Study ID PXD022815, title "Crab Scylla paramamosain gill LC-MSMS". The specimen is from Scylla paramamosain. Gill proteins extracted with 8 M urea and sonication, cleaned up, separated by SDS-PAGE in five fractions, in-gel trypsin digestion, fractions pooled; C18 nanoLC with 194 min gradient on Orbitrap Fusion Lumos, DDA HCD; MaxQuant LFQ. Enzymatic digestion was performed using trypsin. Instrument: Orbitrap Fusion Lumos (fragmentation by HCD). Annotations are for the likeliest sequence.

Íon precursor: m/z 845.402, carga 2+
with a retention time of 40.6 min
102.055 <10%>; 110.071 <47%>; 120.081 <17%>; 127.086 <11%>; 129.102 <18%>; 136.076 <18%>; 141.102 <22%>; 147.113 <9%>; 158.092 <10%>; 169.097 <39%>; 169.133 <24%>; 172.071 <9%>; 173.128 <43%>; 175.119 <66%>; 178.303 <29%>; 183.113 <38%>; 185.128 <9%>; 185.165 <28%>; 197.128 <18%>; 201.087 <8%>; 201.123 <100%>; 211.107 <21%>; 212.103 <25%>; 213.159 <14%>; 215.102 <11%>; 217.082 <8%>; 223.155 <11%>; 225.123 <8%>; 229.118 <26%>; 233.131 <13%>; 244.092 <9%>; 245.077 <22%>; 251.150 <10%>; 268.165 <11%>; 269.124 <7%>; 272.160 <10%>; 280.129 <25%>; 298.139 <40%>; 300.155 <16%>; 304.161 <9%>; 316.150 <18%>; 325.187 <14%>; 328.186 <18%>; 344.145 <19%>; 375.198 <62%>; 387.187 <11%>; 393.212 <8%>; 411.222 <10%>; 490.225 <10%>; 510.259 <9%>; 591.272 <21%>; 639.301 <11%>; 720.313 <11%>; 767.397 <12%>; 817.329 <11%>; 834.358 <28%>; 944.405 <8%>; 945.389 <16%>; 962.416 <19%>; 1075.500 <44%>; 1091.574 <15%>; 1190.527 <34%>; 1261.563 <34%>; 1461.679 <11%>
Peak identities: {"201.12": "a2", "175.12": "y1", "375.20": "y3", "1075.50": "y9", "298.14": "b3-H2O", "1261.56": "y11", "1190.53": "y10", "834.36": "y7", "229.12": "b2", "591.27": "y5", "211.11": "b2-H2O", "962.42": "y8", "316.15": "b3", "945.39": "y8-NH3", "300.16": "internal LAD", "720.31": "y6", "817.33": "y7-NH3", "387.19": "internal SLAD", "1461.68": "y13", "102.06": "a1", "158.09": "y1-NH3", "411.22": "b4-H2O", "490.23": "y4", "272.16": "internal SLA", "304.16": "y2", "185.13": "internal LA", "244.09": "internal NE", "944.41": "y8-H2O", "217.08": "internal TD", "201.09": "internal AE"}
Proposed peptide: EVSLADLQNETDAER [99%]
Calculated mass: 1688.7853 Da
Intensity explained: 52%
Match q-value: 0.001
Neutral mass: 1688.789 Da
Peptide ends: one end was not made by the enzyme